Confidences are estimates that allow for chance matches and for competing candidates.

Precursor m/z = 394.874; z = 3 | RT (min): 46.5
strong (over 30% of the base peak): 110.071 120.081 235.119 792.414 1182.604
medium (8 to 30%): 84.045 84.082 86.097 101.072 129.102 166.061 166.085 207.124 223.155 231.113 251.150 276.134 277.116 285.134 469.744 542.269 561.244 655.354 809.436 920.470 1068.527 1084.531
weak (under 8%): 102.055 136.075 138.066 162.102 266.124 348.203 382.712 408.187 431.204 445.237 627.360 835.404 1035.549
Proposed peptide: PHLEKFHQF (firm, 99%)
Theoretical neutral mass: 1181.5982 Da
Cleavages seen: 5 of 8
Protein: RNA cytosine C(5)-methyltransferase NSUN2 (NSUN2, Q08J23)
Residues: 140-148
Order not shown by the fragments: P1-H2, E4-F6
Matched peaks:
166.085,y1
431.204,y3
835.404,y6
235.119,b2
348.203,b3
445.237,b7++
276.134,y2-H2O
277.116,y2-NH3
561.244,y4-NH3
1068.527,y8-NH3
207.124,a2
1182.604,precursor
223.155,int HL-CO
251.150,int HL
266.124,int HQ
285.134,int FH
542.269,int EKFH
84.045,immonium E-H2O
84.082,immonium K-NH3
86.097,immonium L/I
101.072,immonium Q
102.055,immonium E
110.071,immonium H
120.081,immonium F

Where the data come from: The sample was taken from Homo sapiens. The peptides went into the measurement without being digested by a protease. Instrument for these spectra: orbitrap.